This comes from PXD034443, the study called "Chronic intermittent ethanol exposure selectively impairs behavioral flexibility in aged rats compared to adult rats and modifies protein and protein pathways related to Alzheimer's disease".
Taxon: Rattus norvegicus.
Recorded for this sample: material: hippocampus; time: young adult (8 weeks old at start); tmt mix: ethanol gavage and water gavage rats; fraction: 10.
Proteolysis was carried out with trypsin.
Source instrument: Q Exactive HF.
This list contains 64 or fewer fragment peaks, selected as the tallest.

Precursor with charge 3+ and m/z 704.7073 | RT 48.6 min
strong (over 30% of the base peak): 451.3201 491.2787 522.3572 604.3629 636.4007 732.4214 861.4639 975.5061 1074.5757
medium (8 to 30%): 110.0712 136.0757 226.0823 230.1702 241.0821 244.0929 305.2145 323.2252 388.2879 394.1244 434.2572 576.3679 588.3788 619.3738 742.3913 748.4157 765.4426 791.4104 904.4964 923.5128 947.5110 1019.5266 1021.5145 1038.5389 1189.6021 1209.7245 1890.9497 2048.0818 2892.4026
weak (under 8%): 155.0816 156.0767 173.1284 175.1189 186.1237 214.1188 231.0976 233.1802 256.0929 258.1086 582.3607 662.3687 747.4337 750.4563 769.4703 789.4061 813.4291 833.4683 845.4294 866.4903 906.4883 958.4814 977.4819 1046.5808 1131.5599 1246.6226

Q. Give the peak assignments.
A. 451.3201 = y1 +K(tmtpro), 522.3572 = y2 +A, 636.4007 = y3 +N, 765.4426 = y4 +E, 866.4903 = y5 +T, 923.5128 = y6 +G, 1038.5389 = y7 +D, 434.2572 = b1 +(tmtpro)-E, 491.2787 = b2 +G, 604.3629 = b3 +L, 732.4214 = b4 +Q, 861.4639 = b5 +E, 975.5061 = b6 +N, 1074.5757 = b7 +V, 1189.6021 = b8 +D, 1246.6226 = b9 +G, 619.3738 = y3-NH3, 747.4337 = y4-H2O, 748.4157 = y4-NH3, 906.4883 = y6-NH3, 1021.5145 = y7-NH3, 958.4814 = b6-NH3, 576.3679 = a3, 833.4683 = a5, 947.5110 = a6, 1046.5808 = a7, 186.1237 = internal NV-CO, 214.1188 = internal NV, 226.0823 = internal EN-H2O, 231.0976 = internal TE, 244.0929 = internal EN, 258.1086 = internal QE, 305.2145 = cleaved tag

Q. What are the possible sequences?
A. (tmtpro)-EGLQENVDGTENAK(tmtpro), high